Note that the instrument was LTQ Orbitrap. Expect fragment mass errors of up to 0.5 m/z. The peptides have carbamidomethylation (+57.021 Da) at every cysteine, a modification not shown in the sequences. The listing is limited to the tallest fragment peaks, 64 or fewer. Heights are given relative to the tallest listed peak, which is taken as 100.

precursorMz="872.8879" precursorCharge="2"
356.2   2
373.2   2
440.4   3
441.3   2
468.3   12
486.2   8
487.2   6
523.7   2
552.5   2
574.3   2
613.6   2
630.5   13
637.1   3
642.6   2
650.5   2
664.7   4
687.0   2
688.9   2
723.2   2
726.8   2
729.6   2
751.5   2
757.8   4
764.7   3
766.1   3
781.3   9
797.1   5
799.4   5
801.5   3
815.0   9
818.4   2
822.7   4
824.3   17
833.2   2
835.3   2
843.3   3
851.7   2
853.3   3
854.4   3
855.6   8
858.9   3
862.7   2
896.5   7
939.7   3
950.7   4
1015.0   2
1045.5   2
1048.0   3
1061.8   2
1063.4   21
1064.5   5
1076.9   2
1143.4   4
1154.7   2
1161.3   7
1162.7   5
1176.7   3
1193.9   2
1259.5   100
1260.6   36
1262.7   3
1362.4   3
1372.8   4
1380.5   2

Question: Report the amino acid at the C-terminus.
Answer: Arginine, written R.

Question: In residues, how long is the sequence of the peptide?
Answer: 15 residues.

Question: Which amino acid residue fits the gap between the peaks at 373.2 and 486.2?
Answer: Gap of 113.0 observed, consistent with residue mass 113.1 for leucine or isoleucine (L/I).

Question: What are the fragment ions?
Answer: y4 552.5; y6 799.4; y7 896.5; y8 1063.4; y9 1162.7; y10 1259.5; y10 2+ 630.5; y11 1372.8; b4 373.2; b5 486.2; y8-H2O 1045.5; b5-H2O 468.3; b8-H3PO4 751.5; b12-H3PO4 1262.7; y6-H2O or y13 2+ 781.3; parent-H3PO4 2+ 824.3; y10 13C 1260.6

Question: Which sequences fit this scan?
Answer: AITSLPVS[Phospho]PCSS[Phospho]PLR 0.90; or AITSLPVS[Phospho]PCS[Phospho]SPLR 0.05
Positional isomers that this scan does not fully resolve.